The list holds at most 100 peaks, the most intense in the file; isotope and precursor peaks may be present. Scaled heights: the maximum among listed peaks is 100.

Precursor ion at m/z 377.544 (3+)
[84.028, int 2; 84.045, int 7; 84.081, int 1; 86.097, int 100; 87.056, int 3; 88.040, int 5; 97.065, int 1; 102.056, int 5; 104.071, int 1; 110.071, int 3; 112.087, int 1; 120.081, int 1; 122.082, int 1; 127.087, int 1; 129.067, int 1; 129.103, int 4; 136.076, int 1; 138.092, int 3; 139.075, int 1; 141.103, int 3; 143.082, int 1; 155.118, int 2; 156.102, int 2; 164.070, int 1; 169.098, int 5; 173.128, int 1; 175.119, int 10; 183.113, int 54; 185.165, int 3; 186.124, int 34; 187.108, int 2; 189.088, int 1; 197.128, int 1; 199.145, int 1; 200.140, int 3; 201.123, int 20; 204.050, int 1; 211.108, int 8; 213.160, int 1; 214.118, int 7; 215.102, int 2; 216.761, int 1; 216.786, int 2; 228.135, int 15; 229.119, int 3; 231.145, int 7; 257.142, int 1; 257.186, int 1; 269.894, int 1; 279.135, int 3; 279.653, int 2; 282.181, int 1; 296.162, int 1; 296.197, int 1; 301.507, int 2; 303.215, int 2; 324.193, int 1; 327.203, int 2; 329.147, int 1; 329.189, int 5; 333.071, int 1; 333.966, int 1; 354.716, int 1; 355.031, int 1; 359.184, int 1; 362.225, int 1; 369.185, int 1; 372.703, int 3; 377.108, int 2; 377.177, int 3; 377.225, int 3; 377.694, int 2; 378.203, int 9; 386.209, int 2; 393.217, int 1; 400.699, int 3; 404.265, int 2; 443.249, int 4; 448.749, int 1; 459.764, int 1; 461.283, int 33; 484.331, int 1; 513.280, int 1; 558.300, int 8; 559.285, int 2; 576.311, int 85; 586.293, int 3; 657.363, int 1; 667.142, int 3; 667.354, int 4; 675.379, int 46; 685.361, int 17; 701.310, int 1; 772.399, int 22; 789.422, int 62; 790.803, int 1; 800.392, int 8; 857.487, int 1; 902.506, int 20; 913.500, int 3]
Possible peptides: {"EVINVDGTKR": 0.99}
PTMs: none; Chemical formula: C47H83N15O17; Share of listed intensity explained: 75%; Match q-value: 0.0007; Protein: Low-density lipoprotein receptor-related protein 5 (LRP5, O75197); Position in protein: 528-537
What each peak is: 84.045 = Imm-E-H2O, 84.081 = Imm-K-NH3, 86.097 = Imm-L/I, 87.056 = Imm-N, 88.040 = Imm-D, 102.056 = a1, 112.087 = Imm-R-NH3, 175.119 = y1, 185.165 = internal-VI-CO, 186.124 = internal-NV-CO, 187.108 = internal-VD-CO, 200.140 = internal-IN-CO, 201.123 = a2, 211.108 = b2-H2O, 213.160 = internal-VI, 214.118 = internal-NV, 215.102 = internal-VD, 228.135 = internal-IN, 229.119 = b2, 231.145 = y4^2+, 279.653 = y5-H2O^2+, 301.507 = y8^3+, 303.215 = y2, 324.193 = b3-H2O, 327.203 = internal-VIN, 329.147 = internal-NVD, 329.189 = y6-H2O^2+, 386.209 = y7-H2O^2+, 404.265 = y3, 461.283 = y4, 558.300 = y5-H2O, 559.285 = y5-NH3, 576.311 = y5, 657.363 = y6-H2O, 675.379 = y6, 772.399 = y7-NH3, 789.422 = y7, 902.506 = y8

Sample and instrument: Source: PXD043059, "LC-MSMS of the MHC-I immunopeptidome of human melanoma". The sample derives from Homo sapiens. Sample conditions: extract: MHC class I immunoprecipitated peptides. Which protease was used? None; the peptides were measured undigested. Which instrument? orbitrap.